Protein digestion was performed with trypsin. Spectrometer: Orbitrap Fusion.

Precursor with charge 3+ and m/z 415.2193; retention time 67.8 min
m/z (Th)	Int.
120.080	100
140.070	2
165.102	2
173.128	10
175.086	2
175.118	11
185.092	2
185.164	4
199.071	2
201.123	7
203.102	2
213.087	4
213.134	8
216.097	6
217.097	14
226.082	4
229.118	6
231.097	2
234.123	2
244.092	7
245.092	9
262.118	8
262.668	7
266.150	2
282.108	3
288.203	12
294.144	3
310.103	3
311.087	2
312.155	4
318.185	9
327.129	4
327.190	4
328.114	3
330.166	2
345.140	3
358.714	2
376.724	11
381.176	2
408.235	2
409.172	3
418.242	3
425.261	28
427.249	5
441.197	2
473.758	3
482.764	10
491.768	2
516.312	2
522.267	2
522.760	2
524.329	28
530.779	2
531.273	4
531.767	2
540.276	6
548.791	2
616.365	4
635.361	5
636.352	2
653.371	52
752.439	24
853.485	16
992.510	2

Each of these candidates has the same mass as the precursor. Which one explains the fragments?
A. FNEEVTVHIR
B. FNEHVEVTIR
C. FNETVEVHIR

C. The number of matched b and y ions is 11 for A, 8 for B and 15 for C.

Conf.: 99%
Assignments: immonium F = 120.080, internal TV-CO = 173.128, y1 = 175.118, internal TV = 201.123, internal ET-CO = 203.102, internal ET-H2O = 213.087, y3 2+ = 213.134, internal NE-CO = 216.097, internal NE-H2O = 226.082, internal VE = 229.118, internal ET = 231.097, a2 = 234.123, internal NE = 244.092, b2-NH3 = 245.092, b2 = 262.118, y4 2+ = 262.668, y2 = 288.203, internal ETV-H2O = 312.155, y5-H2O 2+ = 318.185, internal NET-H2O = 327.129, y5 2+ = 327.190, internal ETV = 330.166, internal NET = 345.140, y6 2+ = 376.724, y3-NH3 = 408.235, y7-H2O 2+ = 418.242, y3 = 425.261, y7 2+ = 427.249, y8-H2O 2+ = 482.764, y8 2+ = 491.768, y4 = 524.329, y9-NH3 2+ = 540.276, y9 2+ = 548.791, y5-H2O = 635.361, y5 = 653.371, y6 = 752.439, y7 = 853.485